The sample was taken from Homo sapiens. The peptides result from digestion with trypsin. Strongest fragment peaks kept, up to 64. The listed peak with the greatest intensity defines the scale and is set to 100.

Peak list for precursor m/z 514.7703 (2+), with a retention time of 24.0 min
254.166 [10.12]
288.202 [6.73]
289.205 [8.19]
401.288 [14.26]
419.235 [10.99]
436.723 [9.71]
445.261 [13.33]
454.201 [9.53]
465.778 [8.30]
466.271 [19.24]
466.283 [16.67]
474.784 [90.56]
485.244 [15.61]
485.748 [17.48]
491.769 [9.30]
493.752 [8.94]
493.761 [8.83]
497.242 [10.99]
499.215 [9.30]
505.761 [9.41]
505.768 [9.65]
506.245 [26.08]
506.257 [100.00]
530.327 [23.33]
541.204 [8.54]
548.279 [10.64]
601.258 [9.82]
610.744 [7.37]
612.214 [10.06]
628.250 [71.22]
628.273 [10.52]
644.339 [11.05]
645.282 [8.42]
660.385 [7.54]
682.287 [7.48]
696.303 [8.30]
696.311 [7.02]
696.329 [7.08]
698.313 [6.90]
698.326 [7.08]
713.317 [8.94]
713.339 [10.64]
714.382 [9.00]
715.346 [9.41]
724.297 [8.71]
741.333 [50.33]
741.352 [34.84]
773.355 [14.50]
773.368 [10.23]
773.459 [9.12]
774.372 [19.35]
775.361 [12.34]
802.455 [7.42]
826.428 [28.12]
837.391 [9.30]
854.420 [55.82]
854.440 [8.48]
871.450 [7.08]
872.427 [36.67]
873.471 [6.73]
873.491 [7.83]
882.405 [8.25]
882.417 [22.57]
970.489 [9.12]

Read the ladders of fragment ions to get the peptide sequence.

Precursor m/z 514.7703 at 2+ works out to 1027.526 Da neutral mass.

Starting from water plus a proton (19.018), the y series reads from the C-terminus:
y2 288.202: +269.184 = a gap consistent with L/I + R
y3 401.288: +113.086 = L/I
y4 530.327: +129.039 = E
y5 773.355: +243.028 = Y(+79.97)
y6 872.427: +99.072 = V
What is left from the last y ion to MH+: 156.11 = R

b ions, from the N-terminus, starting at a proton (1.007):
b(n) 499.215: +498.208 = a stretch of undetermined residues
b(n) 628.250: +129.035 = E
b(n) 741.333: +113.083 = L/I
b(n) 854.420: +113.087 = L/I
Remaining mass between the last b ion and MH+ - H2O: 156.10 = R

Answer: the peptide is RVY[+79.9663]EILR, with calculated mass 1027.522 Da. Caveat: nothing in these steps tells L from I.

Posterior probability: 99%
Matched peaks: {"506.257": "precursor-NH3++", "628.250": "b4", "854.420": "b6", "741.333": "b5", "872.427": "y6", "826.428": "a6", "530.327": "y4", "773.355": "y5", "401.288": "y3", "713.339": "a5", "436.723": "y6++", "505.761": "precursor-H2O++", "499.215": "b3", "837.391": "b6-NH3", "724.297": "b5-NH3", "465.778": "precursor-H3PO4++", "288.202": "y2"}